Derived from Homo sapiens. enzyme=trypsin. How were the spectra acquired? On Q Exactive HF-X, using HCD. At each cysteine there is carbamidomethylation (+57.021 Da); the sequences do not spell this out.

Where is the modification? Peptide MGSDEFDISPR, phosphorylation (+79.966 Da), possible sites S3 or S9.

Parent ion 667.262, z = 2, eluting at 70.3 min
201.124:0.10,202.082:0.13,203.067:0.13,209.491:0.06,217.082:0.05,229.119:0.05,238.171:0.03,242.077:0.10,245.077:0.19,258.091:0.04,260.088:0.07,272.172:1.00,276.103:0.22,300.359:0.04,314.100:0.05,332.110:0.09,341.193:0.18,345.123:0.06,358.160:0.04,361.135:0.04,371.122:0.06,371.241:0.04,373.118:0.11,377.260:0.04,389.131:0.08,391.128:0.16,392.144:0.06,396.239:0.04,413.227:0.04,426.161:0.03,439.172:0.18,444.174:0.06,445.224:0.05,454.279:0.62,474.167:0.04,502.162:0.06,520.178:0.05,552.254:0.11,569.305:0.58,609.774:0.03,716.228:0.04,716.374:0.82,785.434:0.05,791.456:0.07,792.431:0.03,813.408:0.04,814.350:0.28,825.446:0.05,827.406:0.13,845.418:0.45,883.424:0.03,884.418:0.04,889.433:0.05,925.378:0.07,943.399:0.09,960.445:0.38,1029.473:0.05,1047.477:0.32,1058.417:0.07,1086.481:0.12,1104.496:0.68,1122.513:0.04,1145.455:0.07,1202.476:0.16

A fit to b3 at 276.103, y3 at 439.172 and y6 at 814.350 is obtained with S9 and not with S3. site: S9 | peptide: MGSDEFDIS(+79.97)PR.

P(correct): 0.99
Fragment assignments: internal DI-CO = 201.124, internal SD = 203.067, internal DE-CO = 217.082, internal DI = 229.119, internal GSD-H2O = 242.077, internal DE = 245.077, b3-H2O = 258.091, internal GSD = 260.088, y2 = 272.172, b3 = 276.103, internal SDE-H2O = 314.100, internal SDE = 332.110, y3-H3PO4 = 341.193, b4-H2O = 373.118, internal GSDE = 389.131, b4 = 391.128, internal DEF = 392.144, y3 = 439.172, y4-H3PO4 = 454.279, b5-H2O = 502.162, b5 = 520.178, y4 = 552.254, y5-H3PO4 = 569.305, y6-H3PO4 = 716.374, y6 = 814.350, y7-H3PO4 = 845.418, y7-H2O = 925.378, y7 = 943.399, y8-H3PO4 = 960.445, y9-H3PO4 = 1047.477, y8 = 1058.417, y10-H3PO4 = 1104.496, y9 = 1145.455, y10 = 1202.476